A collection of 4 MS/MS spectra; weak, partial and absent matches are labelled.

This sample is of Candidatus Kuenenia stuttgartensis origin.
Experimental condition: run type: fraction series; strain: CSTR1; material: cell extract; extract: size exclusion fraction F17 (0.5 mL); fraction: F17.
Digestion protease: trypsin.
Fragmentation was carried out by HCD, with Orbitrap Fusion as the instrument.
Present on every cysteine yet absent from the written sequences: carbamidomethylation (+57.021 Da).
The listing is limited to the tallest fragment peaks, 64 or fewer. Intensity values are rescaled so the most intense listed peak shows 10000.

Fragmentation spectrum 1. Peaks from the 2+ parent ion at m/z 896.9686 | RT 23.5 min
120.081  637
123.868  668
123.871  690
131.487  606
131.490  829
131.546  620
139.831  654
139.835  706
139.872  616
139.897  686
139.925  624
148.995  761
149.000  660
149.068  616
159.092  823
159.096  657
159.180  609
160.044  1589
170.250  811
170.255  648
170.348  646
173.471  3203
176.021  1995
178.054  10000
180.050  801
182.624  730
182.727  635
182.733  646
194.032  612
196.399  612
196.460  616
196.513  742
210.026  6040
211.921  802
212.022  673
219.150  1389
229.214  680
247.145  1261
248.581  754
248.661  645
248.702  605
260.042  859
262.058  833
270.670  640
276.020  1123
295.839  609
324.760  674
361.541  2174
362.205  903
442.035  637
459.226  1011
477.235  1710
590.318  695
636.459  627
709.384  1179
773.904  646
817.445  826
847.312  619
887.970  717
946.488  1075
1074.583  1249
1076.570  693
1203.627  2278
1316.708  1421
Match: VFETIEKENLLDNTK 99%
Intensity explained: 24%
Observed mass: 1791.923 Da
Interpreted peaks: 1203.627 = b10, 477.235 = b4, 1316.708 = b11, 219.150 = a2, 247.145 = b2, 1074.583 = y9, 709.384 = y12(2+), 946.488 = y8, 459.226 = b4-H2O, 362.205 = y3, 817.445 = y7, 887.970 = parent-H2O(2+), 590.318 = b5, 773.904 = y13(2+), 120.081 = imm F

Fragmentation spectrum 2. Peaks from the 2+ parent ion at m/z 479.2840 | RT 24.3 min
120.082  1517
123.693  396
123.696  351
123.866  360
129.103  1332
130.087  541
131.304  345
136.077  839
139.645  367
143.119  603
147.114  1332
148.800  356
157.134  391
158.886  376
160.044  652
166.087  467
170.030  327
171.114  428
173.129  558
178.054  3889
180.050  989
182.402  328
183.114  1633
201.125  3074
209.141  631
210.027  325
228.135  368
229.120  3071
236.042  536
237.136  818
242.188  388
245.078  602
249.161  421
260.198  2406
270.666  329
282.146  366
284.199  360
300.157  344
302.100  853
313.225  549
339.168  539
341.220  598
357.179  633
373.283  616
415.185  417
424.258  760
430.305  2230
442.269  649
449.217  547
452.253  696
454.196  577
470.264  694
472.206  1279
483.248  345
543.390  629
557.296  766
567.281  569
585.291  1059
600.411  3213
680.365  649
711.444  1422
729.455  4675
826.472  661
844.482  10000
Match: IDEGLGILK 99%
Intensity explained: 65%
Observed mass: 956.553 Da
Interpreted peaks: 844.482 = y8, 729.455 = y7, 600.411 = y6, 201.125 = a2, 229.120 = b2, 260.198 = y2, 430.305 = y4, 711.444 = y7-H2O, 129.103 = y1-H2O, 147.114 = y1, 585.291 = b6, 302.100 = internal-DEG, 557.296 = a6, 826.472 = y8-H2O, 680.365 = b7-H2O, 357.179 = internal-EGLG, 543.390 = y5, 373.283 = y3, 143.119 = internal-GL-CO, 245.078 = internal-DE, 341.220 = internal-GLGI, 567.281 = b6-H2O, 130.087 = y1-NH3, 171.114 = internal-GL, 415.185 = b4, 242.188 = y2-H2O, 228.135 = internal-GLG, 282.146 = internal-EGL-H2O, 284.199 = internal-LGI, 300.157 = internal-EGL

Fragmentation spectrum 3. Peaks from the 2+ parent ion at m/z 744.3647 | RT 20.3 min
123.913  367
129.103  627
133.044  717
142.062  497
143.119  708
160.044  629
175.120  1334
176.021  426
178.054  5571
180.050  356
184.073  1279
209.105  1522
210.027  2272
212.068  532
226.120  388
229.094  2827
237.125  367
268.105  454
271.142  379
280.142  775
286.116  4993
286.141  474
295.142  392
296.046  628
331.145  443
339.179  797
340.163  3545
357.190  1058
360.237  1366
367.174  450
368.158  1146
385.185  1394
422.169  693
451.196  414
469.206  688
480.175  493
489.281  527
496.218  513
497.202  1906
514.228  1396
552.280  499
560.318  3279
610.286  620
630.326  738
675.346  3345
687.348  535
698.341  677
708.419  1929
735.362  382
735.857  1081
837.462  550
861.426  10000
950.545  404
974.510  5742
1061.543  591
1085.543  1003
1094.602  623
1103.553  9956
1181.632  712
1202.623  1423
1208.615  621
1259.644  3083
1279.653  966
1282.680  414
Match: unidentified
Observed mass: 1486.715 Da

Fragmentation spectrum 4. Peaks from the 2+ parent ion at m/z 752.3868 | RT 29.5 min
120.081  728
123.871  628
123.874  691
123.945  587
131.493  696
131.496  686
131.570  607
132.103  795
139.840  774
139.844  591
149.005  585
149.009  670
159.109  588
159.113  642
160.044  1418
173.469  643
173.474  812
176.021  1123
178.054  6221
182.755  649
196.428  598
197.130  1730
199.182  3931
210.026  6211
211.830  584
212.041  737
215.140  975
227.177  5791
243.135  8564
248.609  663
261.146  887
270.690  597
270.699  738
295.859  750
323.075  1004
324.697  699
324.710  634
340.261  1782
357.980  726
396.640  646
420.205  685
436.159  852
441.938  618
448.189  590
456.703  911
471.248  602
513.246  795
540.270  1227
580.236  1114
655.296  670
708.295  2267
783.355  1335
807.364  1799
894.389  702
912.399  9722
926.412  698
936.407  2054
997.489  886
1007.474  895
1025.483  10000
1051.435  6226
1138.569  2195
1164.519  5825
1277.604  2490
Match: LLILDEVQCGMGR 99%
Intensity explained: 30%
Observed mass: 1502.759 Da
Interpreted peaks: 1051.435 = y9, 1164.519 = y10, 227.177 = b2, 199.182 = a2, 1277.604 = y11, 708.295 = y6, 936.407 = y8, 807.364 = y7, 340.261 = b3, 580.236 = y5, 420.205 = y4, 471.248 = internal-ILDE